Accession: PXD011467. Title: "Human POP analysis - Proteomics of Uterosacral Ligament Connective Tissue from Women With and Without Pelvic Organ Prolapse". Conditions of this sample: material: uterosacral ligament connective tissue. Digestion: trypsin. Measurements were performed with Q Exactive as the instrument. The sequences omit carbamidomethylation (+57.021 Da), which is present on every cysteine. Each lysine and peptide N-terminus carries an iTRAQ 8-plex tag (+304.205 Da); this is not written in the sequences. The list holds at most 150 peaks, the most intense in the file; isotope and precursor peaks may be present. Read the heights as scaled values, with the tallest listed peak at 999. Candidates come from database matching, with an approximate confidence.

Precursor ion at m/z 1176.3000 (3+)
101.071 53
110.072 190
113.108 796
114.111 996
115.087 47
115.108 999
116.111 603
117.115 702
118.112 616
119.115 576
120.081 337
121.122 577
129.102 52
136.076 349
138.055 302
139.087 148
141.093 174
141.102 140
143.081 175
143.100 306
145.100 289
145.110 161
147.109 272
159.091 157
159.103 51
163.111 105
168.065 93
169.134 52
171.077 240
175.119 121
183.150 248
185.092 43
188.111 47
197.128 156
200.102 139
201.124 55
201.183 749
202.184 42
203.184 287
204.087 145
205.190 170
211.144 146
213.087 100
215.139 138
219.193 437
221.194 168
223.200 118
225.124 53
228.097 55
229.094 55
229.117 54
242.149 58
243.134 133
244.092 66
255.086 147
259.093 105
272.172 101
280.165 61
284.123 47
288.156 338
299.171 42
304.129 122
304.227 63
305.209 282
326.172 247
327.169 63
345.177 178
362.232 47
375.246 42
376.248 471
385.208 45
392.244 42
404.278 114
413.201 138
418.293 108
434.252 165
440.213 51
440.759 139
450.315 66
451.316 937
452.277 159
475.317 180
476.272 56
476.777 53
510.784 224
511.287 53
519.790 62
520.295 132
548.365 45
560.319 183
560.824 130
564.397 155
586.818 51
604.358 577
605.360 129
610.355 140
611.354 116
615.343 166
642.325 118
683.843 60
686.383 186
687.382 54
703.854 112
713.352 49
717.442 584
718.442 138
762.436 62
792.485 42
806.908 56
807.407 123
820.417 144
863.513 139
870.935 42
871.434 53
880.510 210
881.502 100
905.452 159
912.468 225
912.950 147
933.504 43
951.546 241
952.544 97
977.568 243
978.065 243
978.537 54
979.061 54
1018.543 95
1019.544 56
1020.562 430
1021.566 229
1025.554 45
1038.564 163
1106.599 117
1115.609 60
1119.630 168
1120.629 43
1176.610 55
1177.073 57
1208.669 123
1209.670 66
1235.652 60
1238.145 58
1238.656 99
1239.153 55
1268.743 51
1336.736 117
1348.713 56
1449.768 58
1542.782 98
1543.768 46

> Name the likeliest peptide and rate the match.
AVEIYASVAQLSPLDSETLENEANNIK
Chance of being right: 0.99

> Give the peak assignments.
- 451.316: y1
- 564.397: y2
- 792.485: y4
- 863.513: y5
- 1106.599: y7
- 1235.652: y8
- 1348.713: y9
- 1449.768: y10
- 376.248: b1
- 475.317: b2
- 604.358: b3
- 717.442: b4
- 880.510: b5
- 951.546: b6
- 1038.564: b7
- 1208.669: b9
- 1336.736: b10
- 1020.562: b7-H2O
- 1119.630: b8-H2O
- 299.171: int(VAQ)
- 326.172: int(PLD)
- 413.201: int(SPLD)
- 101.071: imm(Q)
- 136.076: imm(Y)
- 305.209: whole tag
- 113.108: reporter ion
- 114.111: reporter ion
- 115.108: reporter ion
- 116.111: reporter ion
- 117.115: reporter ion
- 118.112: reporter ion
- 119.115: reporter ion
- 121.122: reporter ion
- 605.360: b3 M+1
- 718.442: b4 M+1
- 952.544: b6 M+1
- 1021.566: b7-H2O M+1
- 1120.629: b8-H2O M+1
- 1209.670: b9 M+1